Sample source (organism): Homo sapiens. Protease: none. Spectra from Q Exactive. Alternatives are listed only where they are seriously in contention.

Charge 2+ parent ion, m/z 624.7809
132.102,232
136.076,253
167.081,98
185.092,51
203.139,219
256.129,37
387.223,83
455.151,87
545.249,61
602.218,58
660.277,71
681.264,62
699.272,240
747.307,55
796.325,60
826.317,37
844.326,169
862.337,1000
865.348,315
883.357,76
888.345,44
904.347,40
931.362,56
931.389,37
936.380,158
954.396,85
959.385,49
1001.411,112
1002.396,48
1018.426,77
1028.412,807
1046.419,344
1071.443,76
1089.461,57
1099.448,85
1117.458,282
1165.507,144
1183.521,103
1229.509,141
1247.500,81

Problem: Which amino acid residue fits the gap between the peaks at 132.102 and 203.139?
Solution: Delta = 71.037; match: alanine (A) (residue mass 71.037).

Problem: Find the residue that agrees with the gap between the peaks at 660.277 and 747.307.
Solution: Gap of 87.030 observed, consistent with residue mass 87.032 for serine (S).

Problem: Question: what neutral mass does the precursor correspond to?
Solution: 1247.547 Da, which is the difference m/z − 1.00728 multiplied by 2.

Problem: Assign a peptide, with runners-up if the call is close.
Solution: YPFHDSDPSAL
Probability: 0.99

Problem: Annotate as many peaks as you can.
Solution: y1 (132.102); Imm-Y (136.076); internal PS-H2O (167.081); internal PS (185.092); y2 (203.139); internal PSA (256.129); y4 (387.223); internal HDSD (455.151); b4 (545.249); b5 (660.277); internal PFHDSD (699.272); b6 (747.307); b7-H2O (844.326); b7 (862.337); a8 (931.389); b8 (959.385); a9 (1018.426); b9-H2O (1028.412); b9 (1046.419); a10 (1089.461); b10-H2O (1099.448); b10 (1117.458)

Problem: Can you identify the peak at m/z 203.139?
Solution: m/z 203.139, ion y2, the last 2 residues (AL), charge 1+.

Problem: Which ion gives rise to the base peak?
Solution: Ion b7 is the peak at m/z 862.337: the first 7 residues (YPFHDSD), charge 1+.

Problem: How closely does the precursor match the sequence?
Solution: Calculation gives m/z 624.7802, hence an error of +1.1 ppm.

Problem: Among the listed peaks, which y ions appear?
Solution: y1, y2 and y4.